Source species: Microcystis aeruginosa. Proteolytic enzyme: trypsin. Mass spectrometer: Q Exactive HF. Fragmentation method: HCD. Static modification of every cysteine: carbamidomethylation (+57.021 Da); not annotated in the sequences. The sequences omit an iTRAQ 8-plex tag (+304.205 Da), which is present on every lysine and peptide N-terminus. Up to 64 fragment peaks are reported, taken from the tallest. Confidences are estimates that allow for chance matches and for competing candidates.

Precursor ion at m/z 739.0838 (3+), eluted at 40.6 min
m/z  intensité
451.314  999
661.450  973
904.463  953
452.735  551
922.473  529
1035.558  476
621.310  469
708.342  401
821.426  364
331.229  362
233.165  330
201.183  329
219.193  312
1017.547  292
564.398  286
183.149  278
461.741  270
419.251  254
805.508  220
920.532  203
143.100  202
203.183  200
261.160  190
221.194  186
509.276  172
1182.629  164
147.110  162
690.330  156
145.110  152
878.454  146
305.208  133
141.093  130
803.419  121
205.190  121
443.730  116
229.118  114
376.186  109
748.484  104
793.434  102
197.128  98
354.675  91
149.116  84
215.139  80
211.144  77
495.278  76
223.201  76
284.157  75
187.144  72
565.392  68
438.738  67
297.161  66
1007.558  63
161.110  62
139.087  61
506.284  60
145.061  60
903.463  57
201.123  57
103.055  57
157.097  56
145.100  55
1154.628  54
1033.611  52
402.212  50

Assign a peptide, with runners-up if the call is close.
NSDSLTLFLDGSPLK
Confidence in the match: near certain, 99%

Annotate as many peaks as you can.
451.31	y1
564.40	y2
661.45	y3
331.23	y3++
748.48	y4
805.51	y5
920.53	y6
1033.61	y7
419.25	b1
506.28	b2
621.31	b3
708.34	b4
821.43	b5
922.47	b6
1035.56	b7
1182.63	b8
690.33	b4-H2O
803.42	b5-H2O
904.46	b6-H2O
1017.55	b7-H2O
793.43	a5
1007.56	a7
1154.63	a8
145.06	internal-GS
183.15	internal-PL-CO
187.14	internal-LT-CO
197.13	internal-LT-H2O
201.12	internal-SL
211.14	internal-PL
215.14	internal-LT
229.12	internal-LD
233.17	internal-LF-CO
261.16	internal-LF
376.19	internal-FLD
305.21	whole tag